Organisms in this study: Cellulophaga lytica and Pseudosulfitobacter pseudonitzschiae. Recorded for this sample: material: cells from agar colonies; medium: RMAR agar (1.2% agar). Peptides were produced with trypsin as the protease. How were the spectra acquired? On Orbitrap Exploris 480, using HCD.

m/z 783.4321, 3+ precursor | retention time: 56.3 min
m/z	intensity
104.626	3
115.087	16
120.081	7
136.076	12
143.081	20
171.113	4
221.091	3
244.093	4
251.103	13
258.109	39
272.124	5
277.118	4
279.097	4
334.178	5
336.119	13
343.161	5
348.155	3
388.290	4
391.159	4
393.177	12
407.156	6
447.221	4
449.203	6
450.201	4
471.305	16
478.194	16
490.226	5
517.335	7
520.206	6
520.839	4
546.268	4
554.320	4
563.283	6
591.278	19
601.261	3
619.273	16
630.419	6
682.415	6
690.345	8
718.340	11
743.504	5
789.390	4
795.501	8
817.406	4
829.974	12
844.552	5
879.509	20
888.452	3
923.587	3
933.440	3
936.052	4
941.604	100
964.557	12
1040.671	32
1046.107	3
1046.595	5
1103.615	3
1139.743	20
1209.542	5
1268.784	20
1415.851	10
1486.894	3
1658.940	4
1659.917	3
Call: AADYGIVGDAFEVVPTLIEKLK
Conf.: 99%
Precursor error: +3.0 ppm | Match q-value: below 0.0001 | Protein: Electron transfer flavoprotein alpha subunit (Celly_1954, F0RD75) | Residues: 294-315 | Taxon: Cellulophaga lytica | Order not fixed by the main ion series: G8-D9, K20-K22
Annotation:
115.09,a2
120.08,F immonium
136.08,Y immonium
143.08,b2
171.11,int(GI)
221.09,int(YG)
244.09,int(GDA)
251.10,int(DY-CO)
258.11,b3
272.12,int(VGD)
277.12,int(FE)
279.10,int(DY)
334.18,int(YGI)
336.12,int(DYG)
343.16,int(VGDA)
348.16,int(AFE)
388.29,y3
391.16,int(GDAF)
407.16,int(ADYG)
447.22,int(AFEV)
449.20,int(DYGI)
450.20,a5
471.31,y8++
478.19,b5
517.34,y4
520.84,y9++
554.32,int(PTLIE)
563.28,a6
591.28,b6
630.42,y5
682.42,int(PTLIEK)
690.35,b7
743.50,y6
829.97,y15++
844.55,y7
879.51,y16++
923.59,y8-H2O
933.44,b10
936.05,y17++
941.60,y8
964.56,y18++
1040.67,y9
1103.62,y20++
1139.74,y10
1209.54,b12
1268.78,y11
1415.85,y12
1486.89,y13
1658.94,y15